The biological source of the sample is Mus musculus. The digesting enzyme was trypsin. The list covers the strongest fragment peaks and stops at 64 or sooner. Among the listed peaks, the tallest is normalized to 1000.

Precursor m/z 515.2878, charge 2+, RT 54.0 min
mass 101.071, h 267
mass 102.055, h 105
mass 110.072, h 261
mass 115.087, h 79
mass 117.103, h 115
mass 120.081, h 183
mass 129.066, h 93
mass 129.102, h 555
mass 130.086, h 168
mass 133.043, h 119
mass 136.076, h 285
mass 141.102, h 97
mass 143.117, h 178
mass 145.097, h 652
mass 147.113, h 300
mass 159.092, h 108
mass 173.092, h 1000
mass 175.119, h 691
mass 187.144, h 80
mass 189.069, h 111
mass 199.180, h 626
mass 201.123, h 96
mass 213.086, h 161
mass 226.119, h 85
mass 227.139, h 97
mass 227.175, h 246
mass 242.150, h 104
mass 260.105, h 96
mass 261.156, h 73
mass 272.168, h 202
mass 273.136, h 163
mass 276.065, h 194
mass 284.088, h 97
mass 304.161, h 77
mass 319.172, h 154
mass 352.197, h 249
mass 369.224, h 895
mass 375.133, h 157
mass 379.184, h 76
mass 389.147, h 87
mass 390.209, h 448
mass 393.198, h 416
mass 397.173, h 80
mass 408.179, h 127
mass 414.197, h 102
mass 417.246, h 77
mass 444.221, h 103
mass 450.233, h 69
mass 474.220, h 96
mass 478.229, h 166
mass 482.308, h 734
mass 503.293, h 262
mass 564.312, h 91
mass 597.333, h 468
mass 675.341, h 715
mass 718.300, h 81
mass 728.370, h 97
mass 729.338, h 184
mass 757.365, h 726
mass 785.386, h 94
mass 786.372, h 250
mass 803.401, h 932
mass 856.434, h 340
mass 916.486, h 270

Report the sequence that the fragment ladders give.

A precursor at m/z 515.2878 with charge 2+ means a neutral mass of 1028.561 Da.

y series read C-terminus first; origin at water plus a proton (19.018):
y1 175.119: +156.101 = R
y3 319.172: +144.053 = tentatively G + S, order unknown
y4 390.209: +71.037 = A
y5 503.293: +113.084 = L/I
y6 675.341: +172.048 = D(+57.02)
y7 803.401: +128.060 = Q
y8 916.486: +113.085 = L/I
Taking the last y ion from MH+ leaves 113.08 = L/I

Partial sequence: LLQD(cam)LA<gap 144.053>R. Any L could be I.

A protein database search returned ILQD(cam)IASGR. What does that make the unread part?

SG accounts for the 144.053 gap (calc. 144.053).
Its calculated mass is 1028.561 Da, and the precursor gives 1028.561.

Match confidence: 0.90
Fragment assignments:
mz,ion
101.071,imm(Q)
175.119,y1
199.180,a2
227.175,b2
319.172,y3
390.209,y4
393.198,y7-H2O++
414.197,internal LQD(cam)
450.233,y8-NH3++
503.293,y5
675.341,y6
785.386,y7-H2O
786.372,y7-NH3
803.401,y7
916.486,y8